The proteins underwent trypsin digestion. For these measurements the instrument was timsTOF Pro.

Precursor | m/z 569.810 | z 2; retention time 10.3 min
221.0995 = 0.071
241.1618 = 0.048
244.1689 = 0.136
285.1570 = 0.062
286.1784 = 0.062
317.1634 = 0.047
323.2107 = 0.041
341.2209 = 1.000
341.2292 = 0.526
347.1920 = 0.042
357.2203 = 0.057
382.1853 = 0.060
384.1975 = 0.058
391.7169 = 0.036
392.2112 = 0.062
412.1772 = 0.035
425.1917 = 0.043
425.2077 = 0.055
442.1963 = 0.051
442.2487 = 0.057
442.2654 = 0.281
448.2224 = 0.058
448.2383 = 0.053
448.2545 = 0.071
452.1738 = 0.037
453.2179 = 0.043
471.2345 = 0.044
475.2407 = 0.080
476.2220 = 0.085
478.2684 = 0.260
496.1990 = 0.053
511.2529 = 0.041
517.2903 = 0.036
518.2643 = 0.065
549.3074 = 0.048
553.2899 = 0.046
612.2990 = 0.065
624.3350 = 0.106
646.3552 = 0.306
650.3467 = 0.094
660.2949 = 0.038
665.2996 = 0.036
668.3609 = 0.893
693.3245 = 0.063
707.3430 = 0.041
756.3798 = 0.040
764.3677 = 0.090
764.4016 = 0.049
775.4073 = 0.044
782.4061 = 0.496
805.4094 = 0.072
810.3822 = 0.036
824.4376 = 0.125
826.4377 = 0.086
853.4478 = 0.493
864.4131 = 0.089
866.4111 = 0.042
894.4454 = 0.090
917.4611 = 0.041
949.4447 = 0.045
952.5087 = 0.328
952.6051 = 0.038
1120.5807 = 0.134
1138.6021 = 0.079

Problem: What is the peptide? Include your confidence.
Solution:
#1 SVVANPETPPK (very high)

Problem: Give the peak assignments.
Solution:
y2	244.1689
VAN internal	285.1570
b3	286.1784
y3-H2O	323.2107
y3	341.2209
b4	357.2203
PETP internal	425.2077
NPET internal	442.1963
y4	442.2654
y10-H2O(2+)	517.2903
y5-H2O	553.2899
y6-H2O	650.3467
y6	668.3609
y7-H2O	764.4016
y7	782.4061
y8	853.4478
y9	952.5087

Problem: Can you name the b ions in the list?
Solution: b3 and b4.

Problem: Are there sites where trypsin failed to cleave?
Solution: Missed sites: 0.

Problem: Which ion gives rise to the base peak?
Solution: The ion y3 accounts for m/z 341.2209: the last 3 residues (PPK), charge 1+.

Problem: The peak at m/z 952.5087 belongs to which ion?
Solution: The peak at m/z 952.5087 belongs to y9, i.e. the last 9 residues (VANPETPPK), charge 1+.